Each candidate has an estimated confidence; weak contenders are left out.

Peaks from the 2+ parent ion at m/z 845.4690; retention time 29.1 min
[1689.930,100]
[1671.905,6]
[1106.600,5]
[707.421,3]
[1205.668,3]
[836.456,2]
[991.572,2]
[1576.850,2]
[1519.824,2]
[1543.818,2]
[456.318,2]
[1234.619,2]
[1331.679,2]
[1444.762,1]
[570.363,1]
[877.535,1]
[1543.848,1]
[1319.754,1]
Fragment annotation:
456.32 y4
570.36 y5
707.42 y6
877.54 y8
991.57 y9
1106.60 y10
1205.67 y11
1519.82 y14
1576.85 y15
1234.62 b12
1331.68 b13
1444.76 b14
1543.82 b15
836.46 parent-H2O 2+
1689.93 parent
ID: IGNSLVDNGIHNPLVK
Est. probability: 99%
Modifications: none
Theoretical neutral mass: 1688.9210 Da
Neutral mass: 1688.923 Da
Order taken from the database: N3-L5, G9-I10

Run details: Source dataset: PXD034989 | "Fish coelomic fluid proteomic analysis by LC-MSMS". Sample conditions: organism: Oncorhynchus mykiss. The peptides result from digestion with trypsin. Acquired on timsTOF Pro.